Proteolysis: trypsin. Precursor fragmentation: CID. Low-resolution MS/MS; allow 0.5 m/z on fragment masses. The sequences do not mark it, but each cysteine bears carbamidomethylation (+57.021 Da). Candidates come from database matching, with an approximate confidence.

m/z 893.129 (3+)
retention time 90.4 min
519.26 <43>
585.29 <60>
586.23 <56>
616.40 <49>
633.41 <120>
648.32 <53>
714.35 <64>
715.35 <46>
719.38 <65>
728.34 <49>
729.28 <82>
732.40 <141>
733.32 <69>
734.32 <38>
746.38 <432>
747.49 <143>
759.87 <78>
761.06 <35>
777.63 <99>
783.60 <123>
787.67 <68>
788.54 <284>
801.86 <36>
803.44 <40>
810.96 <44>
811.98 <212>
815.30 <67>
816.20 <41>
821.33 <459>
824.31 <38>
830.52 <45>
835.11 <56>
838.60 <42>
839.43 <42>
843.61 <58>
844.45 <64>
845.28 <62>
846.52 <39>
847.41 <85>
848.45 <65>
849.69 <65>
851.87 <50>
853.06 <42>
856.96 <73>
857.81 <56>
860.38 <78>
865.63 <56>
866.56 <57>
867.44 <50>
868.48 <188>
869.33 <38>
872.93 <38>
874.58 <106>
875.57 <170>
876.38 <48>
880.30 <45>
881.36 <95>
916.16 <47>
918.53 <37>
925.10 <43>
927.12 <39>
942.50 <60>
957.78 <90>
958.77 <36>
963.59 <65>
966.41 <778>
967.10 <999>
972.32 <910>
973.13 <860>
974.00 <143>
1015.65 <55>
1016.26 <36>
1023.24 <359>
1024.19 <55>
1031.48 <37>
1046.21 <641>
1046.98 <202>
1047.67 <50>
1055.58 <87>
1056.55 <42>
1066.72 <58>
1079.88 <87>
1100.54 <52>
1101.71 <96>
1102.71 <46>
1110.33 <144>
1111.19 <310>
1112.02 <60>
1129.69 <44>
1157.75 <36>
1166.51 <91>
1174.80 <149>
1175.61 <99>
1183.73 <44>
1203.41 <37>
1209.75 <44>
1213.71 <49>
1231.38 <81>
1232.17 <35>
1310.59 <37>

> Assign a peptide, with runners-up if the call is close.
#1 LDQYLLPVIQGSFENIQAEVGSEK (confidence 0.99)

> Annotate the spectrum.
519.26 -> y5 | 633.41 -> b5 | 648.32 -> y6 | 729.28 -> b6-NH3 or b13-H2O^2+ | 746.38 -> b6 | 747.49 -> b6 13C | 811.98 -> y15^2+ | 847.41 -> y8 | 868.48 -> y16^2+ | 966.41 -> y18^2+ | 1023.24 -> y19^2+ | 1055.58 -> b9 | 1079.88 -> y20^2+ or b19^2+ | 1183.73 -> b10

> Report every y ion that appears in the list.
y5, y6, y8, y15, y16, y18 and y19.

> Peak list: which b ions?
b5, b6, b9 and b10.

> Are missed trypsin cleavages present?
None.

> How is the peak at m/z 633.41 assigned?
m/z 633.41 is labelled b5, which refers to the first 5 residues (LDQYL), charge 1+.